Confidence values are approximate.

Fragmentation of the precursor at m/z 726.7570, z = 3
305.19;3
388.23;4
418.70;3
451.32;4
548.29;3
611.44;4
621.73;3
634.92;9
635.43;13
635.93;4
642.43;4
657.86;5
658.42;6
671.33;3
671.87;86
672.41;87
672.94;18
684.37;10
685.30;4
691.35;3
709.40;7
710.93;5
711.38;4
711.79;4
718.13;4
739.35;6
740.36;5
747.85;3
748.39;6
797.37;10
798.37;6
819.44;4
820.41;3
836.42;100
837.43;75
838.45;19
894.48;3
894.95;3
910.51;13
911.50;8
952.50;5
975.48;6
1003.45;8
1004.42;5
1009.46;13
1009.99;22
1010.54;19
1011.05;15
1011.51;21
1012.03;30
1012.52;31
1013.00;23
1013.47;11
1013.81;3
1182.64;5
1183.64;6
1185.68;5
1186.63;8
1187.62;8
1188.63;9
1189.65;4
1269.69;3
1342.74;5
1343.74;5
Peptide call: (tmtpro)-SYELLK(tmtpro)PPPIC(cam)PR
P(correct): 0.99
Runners-up: none
Modified residues: a TMTpro tag on the N-terminus, a TMTpro tag on K6 and carbamidomethylation on C11
Theoretical neutral mass: 2177.2528 Da
Precursor error: -1.7 ppm
Cleavages seen: 6 of 12
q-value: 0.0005
From protein: Zinc finger protein Aiolos (IKZF3, Q9UKT9)
Labelled peaks: 418.70 is y7++, 634.92 is y8++, 642.43 is y5, 672.41 is b6++, 684.37 is b3, 685.30 is b3 iso1, 691.35 is y9++, 739.35 is y6, 747.85 is y10++, 797.37 is b4, 798.37 is b4 iso1, 836.42 is y7, 910.51 is b5, 911.50 is b5 iso1, 1342.74 is b6, 1343.74 is b6 iso1

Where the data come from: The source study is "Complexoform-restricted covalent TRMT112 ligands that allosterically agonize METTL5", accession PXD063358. Derived from Homo sapiens. The sample: strain: Ramos; material: cells; extract: streptavidin enrichment of probe-labelled proteins (protein-directed ABPP); method: TMT multiplex, MS3, Orbitrap; multiplexed conditions: DMSO or competitors FWG-1A, FWG-1B, FWG-2A, FWG-2B (50 µM, 3 h) followed by alkyne probes FWG-3A, FWG-3B, FWG-4A, FWG-4B (10 µM, 1 h); fraction: 10. The protein sample was treated with trypsin for digestion. Acquired with CID fragmentation. Expect fragment mass errors of up to 0.5 m/z.